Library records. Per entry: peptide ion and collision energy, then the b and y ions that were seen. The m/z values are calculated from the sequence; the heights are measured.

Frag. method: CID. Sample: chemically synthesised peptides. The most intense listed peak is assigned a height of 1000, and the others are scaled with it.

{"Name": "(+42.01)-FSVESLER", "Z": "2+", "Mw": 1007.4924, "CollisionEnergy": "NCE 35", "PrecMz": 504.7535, "productMz": [175.119, 252.642, 277.118, 304.162, 317.164, 366.698, 376.187, 410.214, 417.246, 592.261, 633.320, 705.345, 732.389, 819.421, 834.388], "I": [120, 10, 120, 230, 20, 30, 320, 590, 140, 130, 1000, 140, 220, 260, 130], "ion": ["y1", "y4^2", "b2", "y2", "y5^2", "y6^2", "b3", "y7^2", "y3", "b5", "y5", "b6", "y6", "y7", "b7"]}

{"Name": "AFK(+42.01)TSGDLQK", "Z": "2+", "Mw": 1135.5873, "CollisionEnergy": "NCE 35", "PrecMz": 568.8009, "productMz": [219.113, 275.171, 388.255, 389.218, 459.748, 490.266, 503.282, 533.282, 560.304, 577.298, 634.320, 647.336, 748.384, 749.346, 862.430, 918.489, 990.489], "I": [70, 20, 60, 580, 640, 130, 40, 110, 850, 10, 10, 350, 1000, 200, 30, 250, 100], "ion": ["b2", "y2", "y3", "b3", "y8^2", "b4", "y4", "y9^2", "y5", "b5", "b6", "y6", "y7", "b7", "b8", "y8", "b9"]}

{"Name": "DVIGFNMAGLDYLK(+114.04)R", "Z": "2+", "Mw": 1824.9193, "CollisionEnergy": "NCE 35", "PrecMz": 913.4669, "productMz": [328.187, 385.208, 417.257, 489.772, 525.291, 530.341, 532.277, 590.811, 646.320, 647.832, 693.404, 721.366, 749.877, 777.360, 806.419, 808.431, 826.411, 848.397, 855.953, 905.419, 921.515, 978.537, 1018.503, 1049.574, 1133.530, 1180.614, 1294.657, 1296.593, 1409.677, 1441.726, 1498.747, 1611.831, 1651.815], "I": [30, 80, 130, 40, 20, 140, 90, 30, 70, 40, 470, 150, 670, 240, 730, 590, 60, 230, 160, 30, 140, 1000, 100, 690, 60, 320, 460, 50, 60, 60, 190, 20, 90], "ion": ["b3", "b4", "y2", "y7^2", "y8^2", "y3", "b5", "y9^2", "b6", "y10^2", "y4", "y11^2", "y12^2", "b7", "y13^2", "y5", "b14^2", "b8", "y14^2", "b9", "y6", "y7", "b10", "y8", "b11", "y9", "y10", "b12", "b13", "y11", "y12", "y13", "b14"]}

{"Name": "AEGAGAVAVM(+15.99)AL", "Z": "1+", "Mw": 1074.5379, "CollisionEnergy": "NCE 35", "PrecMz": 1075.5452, "productMz": [350.174, 449.243, 457.204, 520.280, 556.273, 619.348, 627.310, 690.385, 726.378, 747.407, 818.444, 873.413, 875.466, 944.451], "I": [40, 40, 40, 150, 210, 150, 400, 60, 700, 130, 30, 680, 360, 1000], "ion": ["y3", "y4", "b6", "y5", "b7", "y6", "b8", "y7", "b9", "y8", "y9", "b10", "y10", "b11"]}

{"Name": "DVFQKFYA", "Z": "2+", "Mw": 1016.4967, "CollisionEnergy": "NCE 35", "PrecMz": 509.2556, "productMz": [215.103, 253.118, 362.171, 402.208, 451.742, 464.732, 490.230, 528.282, 618.325, 656.340, 765.393, 803.409, 928.456], "I": [270, 40, 80, 420, 30, 150, 80, 130, 10, 170, 80, 1000, 50], "ion": ["b2", "y2", "b3", "y6^2", "y7^2", "b7^2", "b4", "y4", "b5", "y5", "b6", "y6", "b7"]}

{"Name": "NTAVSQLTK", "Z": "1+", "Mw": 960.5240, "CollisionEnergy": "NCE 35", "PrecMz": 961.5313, "productMz": [287.135, 361.245, 386.203, 473.235, 489.303, 576.335, 601.294, 675.404, 714.378, 746.441, 815.426, 847.488], "I": [90, 140, 230, 90, 170, 1000, 160, 370, 430, 320, 210, 140], "ion": ["b3", "y3", "b4", "b5", "y4", "y5", "b6", "y6", "b7", "y7", "b8", "y8"]}

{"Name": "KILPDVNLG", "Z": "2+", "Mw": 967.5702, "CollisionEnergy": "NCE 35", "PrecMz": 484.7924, "productMz": [189.123, 242.186, 303.166, 355.270, 390.734, 402.235, 447.276, 567.350, 614.314, 666.419, 727.398, 780.461], "I": [40, 20, 50, 710, 60, 10, 1000, 20, 680, 110, 40, 250], "ion": ["y2", "b2", "y3", "b3", "b7^2", "y4", "b8^2", "b5", "y6", "b6", "y7", "b7"]}

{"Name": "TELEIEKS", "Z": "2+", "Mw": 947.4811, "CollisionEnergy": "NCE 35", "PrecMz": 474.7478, "productMz": [231.098, 234.145, 344.182, 359.703, 363.187, 422.227, 586.308, 605.314, 715.351, 718.398, 843.446, 847.441], "I": [480, 80, 110, 50, 90, 140, 80, 220, 220, 1000, 80, 20], "ion": ["b2", "y2", "b3", "y6^2", "y3", "b7^2", "b5", "y5", "b6", "y6", "b7", "y7"]}

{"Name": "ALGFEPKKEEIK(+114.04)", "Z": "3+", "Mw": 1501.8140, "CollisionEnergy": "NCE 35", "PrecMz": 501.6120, "productMz": [185.128, 242.150, 261.156, 372.208, 374.240, 380.714, 389.218, 436.255, 444.761, 493.287, 557.809, 565.298, 615.314, 621.840, 631.343, 632.325, 659.854, 716.396, 743.409], "I": [90, 10, 30, 20, 30, 40, 20, 40, 80, 130, 30, 20, 20, 50, 390, 60, 1000, 90, 10], "ion": ["b2", "b3", "y1", "b7^2", "y2", "y5^2", "b4", "b8^2", "y6^2", "y7^2", "y8^2", "b10^2", "b6", "b11^2", "y9^2", "y4", "y10^2", "y11^2", "b7"]}

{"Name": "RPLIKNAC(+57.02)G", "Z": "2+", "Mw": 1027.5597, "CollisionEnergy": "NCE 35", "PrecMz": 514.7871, "productMz": [236.070, 254.161, 307.107, 361.737, 367.245, 388.210, 397.256, 421.150, 436.737, 477.271, 480.329, 549.245, 608.424, 662.329, 722.467, 775.413, 793.504, 872.466], "I": [510, 143, 122, 41, 204, 61, 163, 122, 41, 490, 1000, 306, 551, 82, 388, 143, 694, 306], "ion": ["y2", "b2", "y3", "b6^2", "b3", "y7^2", "b7^2", "y4", "y8^2", "b8^2", "b4", "y5", "b5", "y6", "b6", "y7", "b7", "y8"]}

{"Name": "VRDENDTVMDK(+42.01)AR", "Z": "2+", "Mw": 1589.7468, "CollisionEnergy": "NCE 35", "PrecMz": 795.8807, "productMz": [256.177, 371.204, 416.262, 500.246, 530.740, 531.289, 588.253, 614.289, 662.329, 668.296, 729.316, 746.346, 761.397, 830.364, 862.445, 929.432, 977.472, 1060.473, 1091.515, 1175.500, 1220.558, 1335.584, 1345.605, 1416.642], "I": [40, 80, 560, 100, 20, 50, 10, 40, 140, 30, 1000, 20, 100, 60, 930, 40, 80, 90, 170, 710, 120, 170, 30, 90], "ion": ["b2", "b3", "y3", "b4", "b9^2", "y4", "b10^2", "b5", "y5", "y11^2", "b6", "y12^2", "y6", "b7", "y7", "b8", "y8", "b9", "y9", "b10", "y10", "y11", "b11", "b12"]}

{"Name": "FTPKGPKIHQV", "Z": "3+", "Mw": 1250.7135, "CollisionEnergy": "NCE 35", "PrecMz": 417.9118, "productMz": [246.145, 249.123, 378.724, 502.306, 503.795, 552.830, 567.825], "I": [31, 108, 138, 1000, 62, 62, 46], "ion": ["y2", "b2", "b7^2", "y9^2", "b9^2", "y10^2", "b10^2"]}

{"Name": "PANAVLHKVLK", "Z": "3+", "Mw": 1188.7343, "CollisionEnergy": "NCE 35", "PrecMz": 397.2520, "productMz": [130.602, 147.113, 169.097, 244.184, 260.197, 283.140, 312.713, 352.198, 354.177, 359.265, 369.255, 416.245, 418.789, 453.246, 454.308, 465.780, 487.360, 511.329, 522.322, 546.848, 566.330, 624.419, 703.389, 737.503, 831.484, 836.572], "I": [10, 90, 190, 20, 70, 100, 180, 220, 260, 180, 240, 140, 70, 380, 220, 390, 190, 750, 360, 1000, 100, 210, 30, 90, 20, 20], "ion": ["y2^2", "y1", "b2", "y4^2", "y2", "b3", "y5^2", "b7^2", "b4", "y3", "y6^2", "b8^2", "y7^2", "b5", "y8^2", "b9^2", "y4", "y9^2", "b10^2", "y10^2", "b6", "y5", "b7", "y6", "b8", "y7"]}